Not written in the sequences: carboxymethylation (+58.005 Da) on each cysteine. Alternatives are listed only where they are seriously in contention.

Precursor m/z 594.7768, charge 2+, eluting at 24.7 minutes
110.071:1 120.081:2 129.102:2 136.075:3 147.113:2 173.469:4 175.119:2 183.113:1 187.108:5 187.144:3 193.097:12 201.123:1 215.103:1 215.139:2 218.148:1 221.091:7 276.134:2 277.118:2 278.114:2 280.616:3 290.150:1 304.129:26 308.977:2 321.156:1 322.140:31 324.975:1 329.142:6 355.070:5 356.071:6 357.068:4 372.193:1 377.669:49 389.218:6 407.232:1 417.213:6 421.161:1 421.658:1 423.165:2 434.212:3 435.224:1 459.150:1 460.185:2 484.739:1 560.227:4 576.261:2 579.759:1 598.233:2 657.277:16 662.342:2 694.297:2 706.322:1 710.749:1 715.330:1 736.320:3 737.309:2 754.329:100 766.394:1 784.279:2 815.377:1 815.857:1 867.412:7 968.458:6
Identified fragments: imm(H) at 110.071, imm(Y) at 136.075, y1 at 175.119, internal-TL-CO at 187.144, a2 at 193.097, internal-TL at 215.139, b2 at 221.091, b3-H2O at 304.129, b3 at 322.140, y5²⁺ at 329.142, y6²⁺ at 377.669, a4 at 407.232, b4-H2O at 417.213, y3 at 423.165, y7²⁺ at 434.212, b4 at 435.224, y8²⁺ at 484.739, y4 at 560.227, y5 at 657.277, y6-H2O at 736.320, y6-NH3 at 737.309, y6 at 754.329, b7 at 766.394, y7 at 867.412, y8 at 968.458
Peptide: GYTLPPHCSR (99%)
PTMs: only the fixed ones
Elemental formula: C51H77N15O16S
Calculated mass: 1187.5393 Da
Cleavages seen: 7 of 9
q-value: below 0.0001
Order not fixed by the main ion series: G1-Y2, C8-S9

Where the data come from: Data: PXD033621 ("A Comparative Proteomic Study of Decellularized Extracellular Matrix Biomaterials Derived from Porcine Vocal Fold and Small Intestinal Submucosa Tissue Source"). The sample originates from Sus scrofa. The sample: material: vocal fold; treatment: native (not decellularized). Digestion of the proteins employed trypsin. The mass spectrometer used for acquisition was Orbitrap Fusion.